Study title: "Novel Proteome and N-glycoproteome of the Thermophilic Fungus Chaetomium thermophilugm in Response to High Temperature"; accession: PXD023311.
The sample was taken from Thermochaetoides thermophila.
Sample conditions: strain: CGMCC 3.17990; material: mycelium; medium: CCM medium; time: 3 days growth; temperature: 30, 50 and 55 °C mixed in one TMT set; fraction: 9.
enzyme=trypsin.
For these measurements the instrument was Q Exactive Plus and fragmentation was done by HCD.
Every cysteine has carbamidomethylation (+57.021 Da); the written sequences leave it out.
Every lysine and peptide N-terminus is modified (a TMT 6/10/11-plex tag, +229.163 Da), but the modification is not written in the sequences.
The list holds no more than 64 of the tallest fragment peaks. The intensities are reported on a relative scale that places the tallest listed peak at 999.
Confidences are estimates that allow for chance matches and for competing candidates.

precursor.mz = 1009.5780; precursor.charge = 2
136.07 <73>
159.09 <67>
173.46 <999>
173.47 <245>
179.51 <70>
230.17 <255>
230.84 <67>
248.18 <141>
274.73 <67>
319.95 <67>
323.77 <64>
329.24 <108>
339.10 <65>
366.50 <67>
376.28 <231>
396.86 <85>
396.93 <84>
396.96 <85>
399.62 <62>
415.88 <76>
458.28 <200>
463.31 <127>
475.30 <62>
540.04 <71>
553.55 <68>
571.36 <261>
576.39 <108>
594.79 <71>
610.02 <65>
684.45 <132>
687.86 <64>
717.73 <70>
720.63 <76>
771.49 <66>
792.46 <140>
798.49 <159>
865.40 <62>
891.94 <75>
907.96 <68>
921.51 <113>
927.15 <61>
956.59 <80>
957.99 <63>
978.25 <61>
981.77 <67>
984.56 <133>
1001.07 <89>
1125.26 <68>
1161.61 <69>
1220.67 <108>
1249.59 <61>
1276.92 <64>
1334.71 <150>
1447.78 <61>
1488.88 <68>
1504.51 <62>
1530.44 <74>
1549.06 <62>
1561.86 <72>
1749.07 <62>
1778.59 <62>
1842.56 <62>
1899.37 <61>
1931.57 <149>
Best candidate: VELINWIESELSK (confident, 99%)
Elemental formula: C87[13C]8H154N18[15N]2O27; Theoretical neutral mass: 2017.1501 Da; Bond coverage: 11 of 12; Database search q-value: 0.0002; Protein match: Uncharacterized protein (CTHT_0009480, G0S0C0); Residues: 234-246; Organism: Chaetomium thermophilum; Order not fixed by the main ion series: S9-E10
Ion assignments:
136.07 <73> [?]
159.09 <67> [immonium W]
173.46 <999> [?]
173.47 <245> [?]
179.51 <70> [?]
230.17 <255> [tag ion]
230.84 <67> [?]
248.18 <141> [?]
274.73 <67> [?]
319.95 <67> [?]
323.77 <64> [?]
329.24 <108> [b1]
339.10 <65> [?]
366.50 <67> [?]
376.28 <231> [y1]
396.86 <85> [?]
396.93 <84> [?]
396.96 <85> [?]
399.62 <62> [?]
415.88 <76> [?]
458.28 <200> [b2]
463.31 <127> [y2]
475.30 <62> [?]
540.04 <71> [?]
553.55 <68> [?]
571.36 <261> [b3]
576.39 <108> [y3]
594.79 <71> [?]
610.02 <65> [?]
684.45 <132> [b4]
687.86 <64> [?]
717.73 <70> [?]
720.63 <76> [?]
771.49 <66> [?]
792.46 <140> [y5]
798.49 <159> [b5]
865.40 <62> [?]
891.94 <75> [?]
907.96 <68> [?]
921.51 <113> [y6]
927.15 <61> [?]
956.59 <80> [?]
957.99 <63> [?]
978.25 <61> [?]
981.77 <67> [?]
984.56 <133> [b6]
1001.07 <89> [parent-NH3 2+]
1125.26 <68> [?]
1161.61 <69> [?]
1220.67 <108> [y8]
1249.59 <61> [?]
1276.92 <64> [?]
1334.71 <150> [y9]
1447.78 <61> [y10]
1488.88 <68> [?]
1504.51 <62> [?]
1530.44 <74> [?]
1549.06 <62> [?]
1561.86 <72> [?]
1749.07 <62> [?]
1778.59 <62> [?]
1842.56 <62> [?]
1899.37 <61> [?]
1931.57 <149> [?]